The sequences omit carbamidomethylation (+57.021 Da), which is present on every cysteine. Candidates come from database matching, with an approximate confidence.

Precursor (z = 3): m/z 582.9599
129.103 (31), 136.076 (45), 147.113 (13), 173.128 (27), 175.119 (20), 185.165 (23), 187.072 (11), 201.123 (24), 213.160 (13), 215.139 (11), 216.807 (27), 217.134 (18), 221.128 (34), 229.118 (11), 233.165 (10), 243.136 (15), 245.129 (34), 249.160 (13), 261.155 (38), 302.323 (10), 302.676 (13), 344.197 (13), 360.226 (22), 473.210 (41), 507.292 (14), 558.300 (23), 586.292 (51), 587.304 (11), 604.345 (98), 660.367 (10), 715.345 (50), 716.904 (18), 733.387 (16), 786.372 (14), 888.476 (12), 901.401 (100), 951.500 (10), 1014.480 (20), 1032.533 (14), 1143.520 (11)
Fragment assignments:
mz,ion
901.401,b8
604.345,y5
586.292,b5
473.210,b4
261.155,y2
245.129,internal-PF
129.103,y1-H2O
201.123,internal-DL-CO
558.300,a5
360.226,y3
1014.480,b9
217.134,internal-PF-CO
733.387,y6
243.136,internal-IE
786.372,b7
507.292,y4
1032.533,y9
147.113,y1
344.197,internal-PFV
302.676,y5^2+
229.118,internal-DL
215.139,internal-IE-CO
187.072,internal-AD
1143.520,b10
Leading candidate: DRSNIEADLEPFVNK (99%)
Modified residues: none | Molecular formula: C75H119N21O27 | Calculated monoisotopic mass: 1745.8584 Da | Intensity explained: 66% | Bond coverage: 11 of 14 | Precursor neutral mass: 1745.858 Da | Stretches of unproven order: D1-N4

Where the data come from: Organism: Giardia duodenalis assemblage B. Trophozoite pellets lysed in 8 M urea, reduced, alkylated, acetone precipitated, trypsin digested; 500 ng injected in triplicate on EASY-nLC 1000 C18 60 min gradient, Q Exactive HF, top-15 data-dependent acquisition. Sample details: strain: WBC6; material: trophozoites; genotype: wild type (untransfected); medium: modified TYI-S-33. The protease used was trypsin. Spectra were acquired by HCD fragmentation; the instrument was Q Exactive HF.